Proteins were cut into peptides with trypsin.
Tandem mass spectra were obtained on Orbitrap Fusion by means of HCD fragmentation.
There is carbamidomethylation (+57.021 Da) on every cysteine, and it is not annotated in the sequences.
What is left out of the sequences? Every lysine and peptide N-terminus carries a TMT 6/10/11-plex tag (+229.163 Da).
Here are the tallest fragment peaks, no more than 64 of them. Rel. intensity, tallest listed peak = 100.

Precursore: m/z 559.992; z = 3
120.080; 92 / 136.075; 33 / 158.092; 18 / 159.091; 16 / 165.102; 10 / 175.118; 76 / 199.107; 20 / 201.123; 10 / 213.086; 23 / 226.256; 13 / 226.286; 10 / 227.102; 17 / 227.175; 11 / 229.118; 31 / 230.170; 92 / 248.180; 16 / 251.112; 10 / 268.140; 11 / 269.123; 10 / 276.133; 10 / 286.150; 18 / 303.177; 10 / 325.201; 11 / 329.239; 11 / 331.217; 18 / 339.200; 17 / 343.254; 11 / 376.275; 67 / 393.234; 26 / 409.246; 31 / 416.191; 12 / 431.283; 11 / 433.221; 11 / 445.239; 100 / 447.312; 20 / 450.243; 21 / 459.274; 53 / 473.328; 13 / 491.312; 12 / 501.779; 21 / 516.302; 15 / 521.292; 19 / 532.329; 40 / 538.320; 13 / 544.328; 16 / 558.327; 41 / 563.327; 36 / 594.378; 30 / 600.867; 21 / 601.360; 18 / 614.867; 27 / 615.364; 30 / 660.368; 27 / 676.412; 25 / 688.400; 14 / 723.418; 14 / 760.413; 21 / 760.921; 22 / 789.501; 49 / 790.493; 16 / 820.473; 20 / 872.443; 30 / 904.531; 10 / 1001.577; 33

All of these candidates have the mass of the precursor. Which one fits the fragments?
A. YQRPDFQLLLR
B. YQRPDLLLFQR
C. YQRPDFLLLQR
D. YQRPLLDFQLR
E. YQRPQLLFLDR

B, namely YQRPDLLLFQR. For the b and y ions, the match counts are 8 for A, 16 for B, 10 for C, 8 for D and 6 for E.

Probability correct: 0.99
Labelled peaks: 445.239 (b5^2); 120.080 (F immonium); 230.170 (cleaved tag); 175.118 (y1); 789.501 (y6); 558.327 (b7^2); 563.327 (y4); 136.075 (Y immonium); 1001.577 (y8); 229.118 (internal DL); 615.364 (b8^2 iso1); 872.443 (b5-17); 660.368 (b3-17); 614.867 (b8^2); 393.234 (b1); 676.412 (y5); 213.086 (internal PD); 501.779 (b6^2); 450.243 (y3); 521.292 (b2); 158.092 (y1-17); 286.150 (y2-17); 339.200 (b3^2); 688.400 (b9^2); 227.175 (internal LL); 433.221 (y3-17); 303.177 (y2); 276.133 (internal FQ); 904.531 (y7); 201.123 (internal DL-28)